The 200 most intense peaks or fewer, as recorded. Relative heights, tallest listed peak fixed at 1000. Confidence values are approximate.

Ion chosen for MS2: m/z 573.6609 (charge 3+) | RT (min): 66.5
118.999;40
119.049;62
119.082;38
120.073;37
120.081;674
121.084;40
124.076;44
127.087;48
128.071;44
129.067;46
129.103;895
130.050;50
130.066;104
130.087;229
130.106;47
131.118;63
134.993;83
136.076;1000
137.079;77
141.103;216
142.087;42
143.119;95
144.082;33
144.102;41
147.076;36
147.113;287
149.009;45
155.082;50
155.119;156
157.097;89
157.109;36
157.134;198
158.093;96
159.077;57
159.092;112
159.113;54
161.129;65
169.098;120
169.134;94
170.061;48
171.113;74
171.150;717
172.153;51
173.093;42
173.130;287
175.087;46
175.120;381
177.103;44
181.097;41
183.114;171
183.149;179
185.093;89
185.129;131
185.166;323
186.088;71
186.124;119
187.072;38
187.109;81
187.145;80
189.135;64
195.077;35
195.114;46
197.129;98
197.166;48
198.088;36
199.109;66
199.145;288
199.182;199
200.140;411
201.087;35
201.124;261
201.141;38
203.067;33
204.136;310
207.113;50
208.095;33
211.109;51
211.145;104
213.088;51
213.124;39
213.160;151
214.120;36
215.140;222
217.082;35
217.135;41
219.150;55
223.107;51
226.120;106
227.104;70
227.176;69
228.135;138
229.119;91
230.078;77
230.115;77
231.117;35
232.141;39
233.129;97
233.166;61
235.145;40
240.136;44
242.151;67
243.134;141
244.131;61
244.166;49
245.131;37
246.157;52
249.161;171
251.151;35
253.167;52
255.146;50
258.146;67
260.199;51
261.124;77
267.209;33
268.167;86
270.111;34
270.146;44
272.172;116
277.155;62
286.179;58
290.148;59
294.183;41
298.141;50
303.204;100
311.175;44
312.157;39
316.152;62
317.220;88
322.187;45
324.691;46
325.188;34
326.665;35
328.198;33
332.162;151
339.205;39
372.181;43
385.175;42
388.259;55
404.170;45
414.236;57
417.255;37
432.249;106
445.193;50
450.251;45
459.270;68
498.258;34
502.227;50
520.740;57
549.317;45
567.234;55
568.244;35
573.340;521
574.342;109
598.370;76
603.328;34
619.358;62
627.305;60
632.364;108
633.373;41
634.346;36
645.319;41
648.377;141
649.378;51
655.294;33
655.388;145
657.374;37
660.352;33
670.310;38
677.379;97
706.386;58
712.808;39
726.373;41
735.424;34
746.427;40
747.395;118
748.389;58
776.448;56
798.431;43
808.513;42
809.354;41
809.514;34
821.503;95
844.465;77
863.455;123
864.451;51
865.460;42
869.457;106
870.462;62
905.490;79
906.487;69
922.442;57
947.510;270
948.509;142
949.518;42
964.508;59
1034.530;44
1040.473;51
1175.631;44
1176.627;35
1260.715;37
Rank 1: NIIRPLNYSPYAIGK
Confidence: high, 99%
PTMs: none; Precursor mass error: +5.4 ppm; Intensity explained: 24%; Cleavages seen: 8 of 14; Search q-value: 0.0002; Precursor neutral mass: 1717.961 Da; Order not shown by the fragments: N1-I2, I3-R4, P5-N7, Y8-S9, P10-Y11
Peak assignments: Imm-Y (136.076), y1-H2O (129.103), a2 (200.140), y2 (204.136), y1 (147.113), y1-NH3 (130.087), b4^2+ (249.161), int PYA (332.162), y6 (648.377), b2 (228.135), y2-H2O (186.124), b7 (821.503), y3 (317.220), y2-NH3 (187.109), Imm-Y isotope (137.079), int AIG (242.151), y4 (388.259), y3^2+ (159.113), b2-NH3 (211.109), y6 isotope (649.378), y6^2+ (324.691), y13^2+ (746.427), a2 isotope (201.141), int PLN (325.188)

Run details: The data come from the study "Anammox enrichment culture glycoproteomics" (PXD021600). Species listed for the study: Candidatus Kuenenia stuttgartensis and Candidatus Brocadia sapporoensis. Sample details: material: enrichment culture biomass. The digestion used trypsin. Instrument: Q Exactive; fragmentation: HCD.